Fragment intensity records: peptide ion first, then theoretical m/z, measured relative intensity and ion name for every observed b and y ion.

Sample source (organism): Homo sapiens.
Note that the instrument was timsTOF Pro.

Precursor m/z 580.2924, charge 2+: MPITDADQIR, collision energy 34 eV
342.1846,50 (b3)
416.2616,457 (y3)
602.3256,343 (y5)
717.3526,353 (y6)
744.3232,209 (b7)
818.4003,999 (y7)
931.4843,134 (y8)
1028.5371,234 (y9)

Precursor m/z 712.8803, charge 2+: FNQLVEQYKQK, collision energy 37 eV
275.1714,652 (y2)
390.1772,999 (b3)
403.2664,638 (y3)
566.3297,213 (y4)
823.4308,886 (y6)
922.4993,425 (y7)
1035.5834,524 (y8)
1163.6418,418 (y9)

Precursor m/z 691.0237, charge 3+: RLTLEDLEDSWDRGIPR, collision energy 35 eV
299.6928,752 (y5++)
357.2063,809 (y6++)
371.2401,348 (b3)
385.2558,721 (y3)
442.2773,664 (y4)
484.3242,734 (b4)
493.7620,866 (y8++)
551.2755,600 (y9++)
613.3668,411 (b5)
672.3387,550 (y11++)
728.3937,999 (b6)
729.8522,715 (y12++)
815.3970,354 (b13++)
841.4778,335 (b7)
843.9077,550 (b14++)
850.9155,563 (y14++)
900.4498,569 (b15++)
901.4394,594 (y15++)
948.9761,582 (b16++)
957.9814,670 (y16++)
970.5204,379 (b8)
1085.5474,373 (b9)

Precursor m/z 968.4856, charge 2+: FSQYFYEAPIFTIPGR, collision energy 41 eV
329.1932,880 (y3)
442.2773,92 (y4)
526.2296,678 (b4)
673.2980,403 (b5)
690.3933,980 (y6)
803.4774,641 (y7)
836.3614,522 (b6)
900.5302,843 (y8)
965.4040,999 (b7)
971.5673,953 (y9)
1036.4410,760 (b8)
1100.6099,550 (y10)

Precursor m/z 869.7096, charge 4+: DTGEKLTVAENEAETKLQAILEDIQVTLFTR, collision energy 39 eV
276.1666,789 (y2)
423.2350,507 (y3)
489.2926,753 (y8++)
522.7640,999 (b10++)
536.3191,644 (y4)
637.3668,572 (y5)
644.3068,912 (b12++)
644.3250,304 (b6)
724.4114,434 (y12++)
736.4352,210 (y6)
745.3727,601 (b7)
794.8705,601 (b15++)
844.4411,731 (b8)
864.4938,159 (y7)
915.4782,659 (b9)
977.5778,413 (y8)
979.4893,239 (b18++)
1015.0078,405 (b19++)
1044.5208,601 (b10)
1071.5499,492 (b20++)
1092.6047,434 (y9)
1095.1124,731 (y19++)
1128.0919,232 (b21++)
1158.5637,369 (b11)
1159.6338,449 (y20++)
1192.6132,384 (b22++)
1221.6473,239 (y10)
1250.1267,166 (b23++)
1334.7314,72 (y11)

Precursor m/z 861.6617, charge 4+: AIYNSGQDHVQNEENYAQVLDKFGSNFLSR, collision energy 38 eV
528.2853,379 (y9++)
636.3464,126 (y5)
780.3999,95 (y7)
791.4229,610 (y14++)
872.9545,652 (y15++)
927.4683,883 (y8)
929.9760,999 (y16++)
967.4192,579 (b17++)
986.4326,379 (b9)
994.4973,505 (y17++)
1298.1329,673 (y22++)

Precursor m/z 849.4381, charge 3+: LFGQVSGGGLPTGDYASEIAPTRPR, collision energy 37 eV
261.1598,503 (b2)
318.1812,999 (b3)
446.2398,611 (b4)
545.3082,726 (b5)
549.3067,619 (y10++)
630.8384,826 (y11++)
632.3402,834 (b6)
697.4104,479 (y6)
716.8626,553 (y13++)
746.3832,776 (b8)
810.4944,413 (y7)
815.9128,719 (y15++)
872.4548,553 (y16++)
900.9656,91 (y17++)
916.4887,396 (b10)
929.4763,900 (y18++)
957.9871,611 (y19++)
1001.5031,826 (y20++)
1051.0372,759 (y21++)
1115.0665,578 (y22++)
1143.5773,421 (y23++)

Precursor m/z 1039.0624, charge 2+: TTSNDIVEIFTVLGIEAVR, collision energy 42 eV
404.1776,744 (b4)
474.2671,999 (y4)
519.2045,438 (b5)
587.3511,938 (y5)
632.2886,408 (b6)
644.3726,642 (y6)
731.3570,968 (b7)
757.4567,632 (y7)
856.5251,734 (y8)
860.3996,928 (b8)
957.5728,622 (y9)
973.4836,714 (b9)
1104.6411,918 (y10)
1120.5521,92 (b10)
1217.7252,571 (y11)
1346.7678,652 (y12)

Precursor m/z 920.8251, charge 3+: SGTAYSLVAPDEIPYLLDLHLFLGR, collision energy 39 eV
317.1456,206 (b4)
345.2245,110 (y3)
480.2089,206 (b5)
567.2409,235 (b6)
680.3250,213 (b7)
728.9192,312 (y12++)
742.4359,187 (y6)
779.3934,198 (b8)
849.9825,264 (y14++)
850.4305,235 (b9)
956.0223,246 (y16++)
970.5469,224 (y8)
991.5410,999 (y17++)
1041.0751,628 (y18++)
1083.6310,140 (y9)
1141.1332,378 (y20++)
1222.6648,213 (y21++)
1456.8311,147 (y12)